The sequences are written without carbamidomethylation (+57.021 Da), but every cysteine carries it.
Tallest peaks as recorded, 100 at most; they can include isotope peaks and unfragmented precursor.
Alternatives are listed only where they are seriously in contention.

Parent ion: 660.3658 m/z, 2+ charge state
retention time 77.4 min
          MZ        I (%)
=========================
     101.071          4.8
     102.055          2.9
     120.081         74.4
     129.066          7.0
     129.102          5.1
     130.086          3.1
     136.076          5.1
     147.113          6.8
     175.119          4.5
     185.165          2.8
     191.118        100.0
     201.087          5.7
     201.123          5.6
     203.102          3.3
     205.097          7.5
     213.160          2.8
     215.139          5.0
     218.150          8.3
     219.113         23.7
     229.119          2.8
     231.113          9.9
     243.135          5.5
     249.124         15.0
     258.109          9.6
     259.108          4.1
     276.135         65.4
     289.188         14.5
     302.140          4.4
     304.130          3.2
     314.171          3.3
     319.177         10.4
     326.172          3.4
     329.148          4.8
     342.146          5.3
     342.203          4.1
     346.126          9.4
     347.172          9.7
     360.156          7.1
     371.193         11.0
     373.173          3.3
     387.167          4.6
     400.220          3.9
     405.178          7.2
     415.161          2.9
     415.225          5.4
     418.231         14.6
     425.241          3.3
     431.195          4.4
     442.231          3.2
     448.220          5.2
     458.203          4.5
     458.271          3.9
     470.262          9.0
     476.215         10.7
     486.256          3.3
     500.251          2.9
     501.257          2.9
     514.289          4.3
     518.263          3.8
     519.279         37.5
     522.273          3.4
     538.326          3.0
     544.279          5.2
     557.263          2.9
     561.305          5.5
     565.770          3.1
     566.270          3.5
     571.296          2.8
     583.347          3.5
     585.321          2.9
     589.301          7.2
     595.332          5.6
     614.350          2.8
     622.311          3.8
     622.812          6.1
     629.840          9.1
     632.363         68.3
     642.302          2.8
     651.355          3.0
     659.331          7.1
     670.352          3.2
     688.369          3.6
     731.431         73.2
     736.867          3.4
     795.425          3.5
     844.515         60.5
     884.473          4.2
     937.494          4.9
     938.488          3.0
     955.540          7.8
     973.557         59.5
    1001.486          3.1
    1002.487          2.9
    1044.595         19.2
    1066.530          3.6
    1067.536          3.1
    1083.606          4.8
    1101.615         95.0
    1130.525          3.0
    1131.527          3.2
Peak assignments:
ion	m/z
y1	147.11
y2	218.15
y3	289.19
y4	418.23
y5	519.28
y6	632.36
y7	731.43
y8	844.52
y9	973.56
y10	1044.60
y11	1101.62
b2	219.11
b3	276.14
b4	347.17
b5	476.22
b6	589.30
b7	688.37
y1-H2O	129.10
y1-NH3	130.09
y2-NH3	201.12
y4-H2O	400.22
y6-H2O	614.35
y9-H2O	955.54
y10-NH3²⁺	514.29
y11-H2O	1083.61
b5-H2O	458.20
b7-H2O	670.35
a2	191.12
a4	319.18
a5	448.22
a6	561.31
precursor-H2O²⁺	651.36
int GA-CO	101.07
int GA	129.07
int LV-CO	185.17
int AE	201.09
int FG	205.10
int LV	213.16
int LT	215.14
int EL	243.14
int GAE	258.11
int AEL	314.17
int ELV	342.20
int GAEL	371.19
int TEAA	373.17
int FGAE	405.18
imm. E	102.06
imm. F	120.08
Proposed sequence: AFGAELVLTEAAK
ID confidence: firm, 99%
Close rivals: none found
Calculated monoisotopic mass: 1318.7133 Da
Share of listed intensity explained: 79%
Backbone bonds with an ion: 11 of 12
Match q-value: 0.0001
Source protein: Cysteine synthase (KIW84_073094, A0A9D4VMZ2)
Measured neutral mass: 1318.717 Da
Order not shown by the fragments: A1-F2
Probable co-eluting peptide: EFTEDLLENDIHM[Oxidation]TVR (3+, m/z 659.98): y1 175.12, y4 522.27, y5 659.33, y8 1001.49, y9 1130.53

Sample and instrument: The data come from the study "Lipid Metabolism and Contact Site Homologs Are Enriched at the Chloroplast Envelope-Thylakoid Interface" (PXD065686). Species sampled: Lathyrus oleraceus. The sample: material: chloroplast membrane fraction; extract: sucrose gradient membrane fraction, in-gel tryptic digest. The protein sample was treated with trypsin for digestion. Source instrument: Orbitrap Eclipse.